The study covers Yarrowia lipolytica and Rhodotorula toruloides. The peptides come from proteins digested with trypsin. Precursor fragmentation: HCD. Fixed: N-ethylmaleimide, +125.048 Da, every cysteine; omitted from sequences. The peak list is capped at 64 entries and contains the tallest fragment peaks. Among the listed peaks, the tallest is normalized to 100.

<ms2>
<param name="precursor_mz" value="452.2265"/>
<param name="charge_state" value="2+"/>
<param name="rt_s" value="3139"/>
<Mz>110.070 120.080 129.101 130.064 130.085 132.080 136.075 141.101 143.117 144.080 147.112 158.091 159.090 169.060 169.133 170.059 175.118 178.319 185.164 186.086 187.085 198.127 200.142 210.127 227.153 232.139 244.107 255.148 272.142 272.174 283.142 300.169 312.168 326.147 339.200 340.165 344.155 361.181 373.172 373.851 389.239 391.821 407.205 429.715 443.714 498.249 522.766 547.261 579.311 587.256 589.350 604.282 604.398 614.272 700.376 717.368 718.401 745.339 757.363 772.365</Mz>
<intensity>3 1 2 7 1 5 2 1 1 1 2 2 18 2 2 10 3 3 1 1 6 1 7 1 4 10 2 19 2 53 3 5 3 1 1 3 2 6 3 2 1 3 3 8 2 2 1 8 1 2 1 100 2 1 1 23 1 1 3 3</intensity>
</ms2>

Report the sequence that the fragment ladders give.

The precursor m/z of 452.2265 at charge 2+ translates to a neutral mass of 902.438 Da.

y ladder, starting at 19.018 for water plus a proton, read from the C-terminus:
y1 175.118: +156.100 = R
y2 232.139: +57.021 = G
y3 361.181: +129.042 = E
y4 547.261: +186.080 = W
y5 604.282: +57.021 = G
y6 717.368: +113.086 = L/I
End of the y ladder to MH+: 186.08 = W

Peptide: WIGWEGR | calculated mass: 902.440 Da. Note that the steps do not separate L from I.

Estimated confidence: almost certain
Marked peaks: y1-NH3 (158.09), immonium W (159.09), y1 (175.12), y2 (232.14), internal GW (244.11), a2 (272.17), b2 (300.17), y3-NH3 (344.16), y3 (361.18), prec-NH3^2 (443.71), y4 (547.26), y5-NH3 (587.26), y5 (604.28), y6 (717.37)